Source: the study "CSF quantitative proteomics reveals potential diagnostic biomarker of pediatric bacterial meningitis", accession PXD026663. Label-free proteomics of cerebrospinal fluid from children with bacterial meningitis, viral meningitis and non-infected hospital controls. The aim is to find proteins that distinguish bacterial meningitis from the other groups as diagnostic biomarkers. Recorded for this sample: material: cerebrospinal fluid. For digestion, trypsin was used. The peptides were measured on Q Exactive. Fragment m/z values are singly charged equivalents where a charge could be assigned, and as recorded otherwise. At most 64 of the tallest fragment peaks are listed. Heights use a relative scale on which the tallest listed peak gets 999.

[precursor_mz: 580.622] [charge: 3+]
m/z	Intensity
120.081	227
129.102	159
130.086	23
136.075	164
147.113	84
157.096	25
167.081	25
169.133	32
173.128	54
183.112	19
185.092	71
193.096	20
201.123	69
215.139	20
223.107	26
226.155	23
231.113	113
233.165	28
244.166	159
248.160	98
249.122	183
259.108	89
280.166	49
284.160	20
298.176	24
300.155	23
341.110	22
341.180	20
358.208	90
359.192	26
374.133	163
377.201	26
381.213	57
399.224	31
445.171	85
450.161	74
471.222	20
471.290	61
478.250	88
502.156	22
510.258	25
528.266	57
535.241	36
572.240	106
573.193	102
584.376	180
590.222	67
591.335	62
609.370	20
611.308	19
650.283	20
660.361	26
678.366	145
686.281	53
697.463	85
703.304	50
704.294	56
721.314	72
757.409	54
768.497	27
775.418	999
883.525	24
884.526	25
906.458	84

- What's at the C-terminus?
  Residue: lysine (K).

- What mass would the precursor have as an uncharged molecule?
  Neutral mass = 3 × (m/z − 1.00728) = 1738.844 Da.

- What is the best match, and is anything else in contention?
  ISYGNDALMPSLTETK
Reliability: 0.99

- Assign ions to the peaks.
  147.113 is y1, 248.160 is y2, 377.201 is y3, 478.250 is y4, 591.335 is y5, 678.366 is y6, 775.418 is y7, 906.458 is y8, 201.123 is b2, 650.283 is b6, 721.314 is b7, 129.102 is y1-H2O, 130.086 is y1-NH3, 359.192 is y3-H2O, 231.113 is y4-NH3++, 660.361 is y6-H2O, 757.409 is y7-H2O, 183.112 is b2-H2O, 703.304 is b7-H2O, 704.294 is b7-NH3, 173.128 is a2, 157.096 is internal PS-CO, 167.081 is internal PS-H2O, 185.092 is internal PS, 215.139 is internal LT, 280.166 is internal PSL-H2O, 298.176 is internal PSL, 300.155 is internal DAL, 399.224 is internal PSLT, 450.161 is internal YGND, 528.266 is internal PSLTE, 136.075 is immonium Y